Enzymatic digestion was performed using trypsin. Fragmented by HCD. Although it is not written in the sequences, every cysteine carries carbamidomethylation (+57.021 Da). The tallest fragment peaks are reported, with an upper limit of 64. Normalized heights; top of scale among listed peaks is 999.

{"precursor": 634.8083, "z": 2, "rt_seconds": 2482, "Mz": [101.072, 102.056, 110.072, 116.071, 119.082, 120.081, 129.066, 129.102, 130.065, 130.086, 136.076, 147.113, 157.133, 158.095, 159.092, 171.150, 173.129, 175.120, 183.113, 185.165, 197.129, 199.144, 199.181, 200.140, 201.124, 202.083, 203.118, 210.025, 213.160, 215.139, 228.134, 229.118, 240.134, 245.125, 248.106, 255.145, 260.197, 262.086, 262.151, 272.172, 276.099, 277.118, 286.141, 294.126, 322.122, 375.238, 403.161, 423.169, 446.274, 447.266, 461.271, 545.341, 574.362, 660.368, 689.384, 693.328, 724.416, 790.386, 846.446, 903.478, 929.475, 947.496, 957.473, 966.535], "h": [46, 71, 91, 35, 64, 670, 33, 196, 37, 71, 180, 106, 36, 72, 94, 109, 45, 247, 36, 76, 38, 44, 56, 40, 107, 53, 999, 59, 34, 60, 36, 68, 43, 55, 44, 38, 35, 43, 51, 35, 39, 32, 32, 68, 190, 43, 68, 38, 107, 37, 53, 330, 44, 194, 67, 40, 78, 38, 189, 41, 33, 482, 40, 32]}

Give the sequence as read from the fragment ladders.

With m/z 634.8083 and charge 2+, the precursor has a neutral mass of 1267.602 Da.

Stepping through the y ions from the C-terminus, beginning from water plus a proton (19.018):
y1 175.120: +156.102 = R
y2 262.151: +87.031 = S
y3 375.238: +113.087 = L/I
y4 446.274: +71.036 = A
y5 545.341: +99.067 = V
y6 660.368: +115.027 = D
y7 846.446: +186.078 = W
y8 947.496: +101.050 = T
What is left from the last y ion to MH+: 321.11 = a stretch that the mass alone does not identify

Stepping through the b ions from the N-terminus, beginning from a proton (1.007):
b? 322.122: +321.115 = a stretch that the mass alone does not identify
b? 423.169: +101.047 = T

Putting the steps together: <321.115>TWDVALSR. This is not a full sequence. Any L could be I.

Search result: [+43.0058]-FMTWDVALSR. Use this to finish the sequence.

[+43.0058]-FM weighs 321.115, for the gap of 321.115.
Calculated mass 1267.602 Da; observed 1267.602 Da.

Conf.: 99%
Peak identities: {"120.081": "imm. F", "947.496": "y8", "545.341": "y5", "175.120": "y1", "660.368": "y6", "322.122": "b2", "846.446": "y7", "201.124": "int. LS", "446.274": "y4", "159.092": "imm. W", "158.095": "y1-NH3", "403.161": "int. TWD", "294.126": "a2", "245.125": "y2-NH3", "262.151": "y2", "173.129": "int. LS-CO", "375.238": "y3", "423.169": "b3", "183.113": "int. LS-H2O", "929.475": "y8-H2O", "286.141": "int. DVA"}